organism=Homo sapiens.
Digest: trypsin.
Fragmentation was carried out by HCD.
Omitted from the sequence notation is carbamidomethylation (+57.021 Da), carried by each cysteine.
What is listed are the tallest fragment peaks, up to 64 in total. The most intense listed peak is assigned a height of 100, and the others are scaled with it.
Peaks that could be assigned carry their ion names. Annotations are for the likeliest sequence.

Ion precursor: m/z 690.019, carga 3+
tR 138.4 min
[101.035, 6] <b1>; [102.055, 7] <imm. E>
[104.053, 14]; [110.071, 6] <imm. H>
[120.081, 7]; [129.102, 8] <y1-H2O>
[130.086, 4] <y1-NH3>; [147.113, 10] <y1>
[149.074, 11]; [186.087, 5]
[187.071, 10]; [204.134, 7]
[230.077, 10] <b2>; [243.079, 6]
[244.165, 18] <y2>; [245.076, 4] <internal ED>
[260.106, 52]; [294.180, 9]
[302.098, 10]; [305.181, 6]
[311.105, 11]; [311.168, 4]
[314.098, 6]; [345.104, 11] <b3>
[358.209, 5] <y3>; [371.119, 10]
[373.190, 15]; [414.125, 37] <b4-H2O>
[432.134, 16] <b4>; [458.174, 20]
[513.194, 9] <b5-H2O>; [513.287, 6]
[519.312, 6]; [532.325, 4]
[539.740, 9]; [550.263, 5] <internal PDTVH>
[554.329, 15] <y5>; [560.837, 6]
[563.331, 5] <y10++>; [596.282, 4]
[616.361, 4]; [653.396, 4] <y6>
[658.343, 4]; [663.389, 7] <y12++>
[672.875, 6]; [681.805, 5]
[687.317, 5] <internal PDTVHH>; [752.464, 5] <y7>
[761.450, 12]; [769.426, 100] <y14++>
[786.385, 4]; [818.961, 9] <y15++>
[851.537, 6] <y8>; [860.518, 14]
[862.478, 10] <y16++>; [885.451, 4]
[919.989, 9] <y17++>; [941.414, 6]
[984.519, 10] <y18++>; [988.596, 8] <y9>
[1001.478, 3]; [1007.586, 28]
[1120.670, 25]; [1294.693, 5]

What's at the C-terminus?
Lysine, i.e. K.

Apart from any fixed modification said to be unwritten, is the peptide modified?
Affirmative: carbamylation on the N-terminus.

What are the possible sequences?
(carb)-GEDSVPDTVHHVVVPVNPK (99%)

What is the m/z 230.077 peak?
The peak at m/z 230.077 is the ion b2, which here means the first 2 residues (GE), charge 1+.

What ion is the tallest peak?
The signal at m/z 769.426 is annotated y14++: the last 14 residues (PDTVHHVVVPVNPK), charge 2+.

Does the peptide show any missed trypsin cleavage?
No missed sites.